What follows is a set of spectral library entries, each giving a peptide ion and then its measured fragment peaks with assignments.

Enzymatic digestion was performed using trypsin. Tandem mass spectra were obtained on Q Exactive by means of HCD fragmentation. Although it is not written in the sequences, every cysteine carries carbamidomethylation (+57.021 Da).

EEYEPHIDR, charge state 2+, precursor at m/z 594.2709
84.045 144 Imm-E-H2O
84.081 58
86.097 57 Imm-L/I
91.055 19
102.055 240 a1
110.072 104 Imm-H
112.087 23 Imm-R-NH3
116.071 17
129.066 30
129.102 197
130.086 31
136.076 988 Imm-Y
143.118 53
147.113 30
159.113 20
166.061 31
167.082 30
168.065 21
175.119 393 y1
185.165 19
195.076 66
207.124 55 PH-CO internal
213.087 85
228.171 31
231.097 303 a2
235.119 149 PH internal
241.082 177 b2-H2O
247.108 32
259.092 381 b2
265.118 111 EY-CO internal
270.648 116 y4^2+
275.103 18 EY-H2O internal
276.086 28
290.146 114 y2
293.113 176 EY internal
319.174 401 y5^2+
348.203 22 PHI internal
355.070 17
374.690 91 y6-H2O^2+
376.150 52
403.230 150 y3
404.145 105 b3-H2O
422.156 50 b3
447.217 32
463.229 33 PHID internal
465.227 33 y7^2+
472.287 27
520.742 27 y8-H2O^2+
540.289 117 y4
545.799 33
576.260 18
576.762 23
585.264 65 p-H2O^2+
620.314 48 y5-NH3
637.341 999 y5
748.372 59 y6-H2O
766.383 137 y6
767.297 21 b6-H2O
785.414 32
849.412 44
898.499 58
929.447 205 y7
962.498 57
1058.488 22 y8
Chance of being right: 99%

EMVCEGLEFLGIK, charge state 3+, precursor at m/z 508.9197
116.016 69
117.102 78
120.081 999 Imm-F
129.102 267 y1-H2O
130.050 127
130.086 287 y1-NH3
133.043 326 Imm-C(cam)
136.076 256
143.118 343 GL-CO internal
147.113 599 y1
167.081 308
171.112 141 GL internal
175.119 115
185.092 135
185.165 86
187.071 57 EG internal
199.071 109
201.123 69
215.085 75
215.139 69 LE-CO internal
231.112 66
233.095 145 a2
233.164 139 FL-CO internal
238.082 48
239.113 59
243.079 110 b2-H2O
243.133 76 LE internal
249.123 107 EF-CO internal
256.092 81
260.106 144 VC internal
260.196 155 y2
261.090 216 b2
261.159 127 FL internal
262.084 112 CE-CO internal
277.118 93 EF internal
290.080 314 CE internal
300.155 84 EGL internal
314.153 94
317.218 721 y3
318.180 211 FLG internal
329.091 99 CEG-H2O internal
342.148 163 b3-H2O
347.101 503 CEG internal
359.174 51
360.158 86 b3
372.191 131
389.148 51 VCE internal
403.270 74
411.166 77
429.212 117
430.301 381 y4
446.169 114 VCEG internal
447.223 124 GLEF internal
476.144 56
502.178 62 b4-H2O
520.189 61 b4
532.312 50
577.370 458 y5
688.240 59 b6-H2O
688.401 200 y6-H2O
706.252 67 b6
706.412 632 y6
819.496 87 y7
876.517 129 y8
Chance of being right: 99%

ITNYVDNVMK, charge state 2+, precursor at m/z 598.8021
84.045 27
84.081 89 Imm-K-NH3
86.097 999 Imm-L/I
87.056 98 Imm-N
88.040 16 Imm-D
91.927 15
101.071 17
102.055 17
104.053 27 Imm-M
110.071 41
120.081 36
129.066 26
129.102 144 y1-H2O
130.086 54 y1-NH3
136.075 109 Imm-Y
142.122 145
147.112 133 y1
152.107 25
157.133 26
169.133 31
175.119 34
183.149 39
186.123 20 NV-CO internal
187.144 282 a2
197.128 64 b2-H2O
198.087 19 TN-H2O internal
199.071 15
200.103 37
214.118 28 NV internal
215.138 136 b2
216.097 95 TN internal
230.077 45 DN internal
233.092 20
235.143 21 YV-CO internal
250.118 92 NY-CO internal
258.144 21
263.139 15 YV internal
278.113 43 NY internal
278.153 100 y2
311.170 52 b3-H2O
329.145 94 VDN internal
329.179 30 b3
334.139 17
377.181 22 NYV internal
377.220 21 y3
379.160 35 TNY internal
400.219 18
427.149 18
428.212 31 VDNV internal
433.206 22
491.264 77 y4
492.210 25 NYVD internal
591.277 26
606.291 137 y5
671.264 15
688.290 21
705.361 143 y6
800.412 27
806.366 18
868.421 110 y7
965.439 30 y8-NH3
982.464 100 y8
1066.488 22 y9-NH3
1083.512 84 y9
Chance of being right: 99%

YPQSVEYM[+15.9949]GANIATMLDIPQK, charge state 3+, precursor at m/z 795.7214
186.087 31 AN internal
187.107 31 SV internal
198.123 40 PQ-CO internal
200.139 76 NI-CO internal
204.134 31
205.064 29 M[+15.9949]G internal
205.100 42 TM-CO internal
217.137 29
219.149 47
226.118 331 PQ internal
228.134 43 NI internal
233.095 48 TM internal
233.128 40 a2
243.108 60 GAN internal
244.129 31
247.144 71
257.160 38 y2-H2O
258.144 69 y2-NH3
261.123 40 b2
275.171 63 y2
295.139 33 PQS-H2O internal
313.150 36 PQS internal
327.165 28
337.186 70
354.213 47 y3-H2O
360.158 47 MLD internal
372.223 999 y3
389.181 36 b3
394.208 43
412.219 27 PQSV internal
458.203 27 b4-H2O
461.205 67 TMLD internal
476.214 30 b4
485.308 188 y4
504.226 28
507.715 101
514.231 28
517.334 28
532.243 41
536.225 78
541.261 42 PQSVE internal
547.287 30 a5
557.272 55 b5-H2O
571.742 33
575.282 54 b5
596.767 28
600.334 86 y5
603.776 32
685.307 139
704.324 146 b6
713.418 123 y6
844.458 83 y7
849.376 33 b7-H2O
857.471 33
867.387 117 b7
945.506 169 y8
998.533 33 y9-H2O
1014.422 59 b8
1016.542 160 y9
1021.592 32
1071.443 92 b9
1135.635 52
1142.478 53 b10
1256.523 136 b11
Chance of being right: 95%

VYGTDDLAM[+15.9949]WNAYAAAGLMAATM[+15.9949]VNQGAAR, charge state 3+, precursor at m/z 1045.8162
215.139 185
216.098 501
233.149 256
235.107 262
235.144 370 a2
246.155 370 y2
248.160 266
263.138 255 b2
270.144 160
306.144 245 AYA internal
318.145 247
374.214 630 y4
389.183 159
400.146 160
401.239 197
418.156 459
498.255 220
502.273 330 y5
552.192 166
585.288 581
616.315 999 y6
677.292 627
688.372 264
698.369 506
715.384 794 y7
758.823 173
759.323 291
764.342 178 b7
789.422 191
794.342 385
796.326 159
798.423 312 y8-CH4SO
800.341 160
807.394 161
829.857 181
835.387 165 b8
847.422 189
862.417 288 y8
899.468 549 y9-CH4SO
902.505 228
947.475 257
963.465 605 y9
970.508 532 y10-CH4SO
982.413 186 b9
1017.583 156
1018.509 245
1034.507 599 y10
1041.544 532 y11-CH4SO
1089.547 175
1090.549 184
1095.416 168
1102.623 195
1105.542 649 y11
1169.598 199
1172.591 302
1173.588 360
1236.583 457 y12
1266.528 157
1337.569 197
1342.693 207 y14-CH4SO
1343.690 218 y14-CH4SO isotope
1353.573 326 b12
1354.574 367 b12 isotope
1406.692 257 y14
Chance of being right: 99%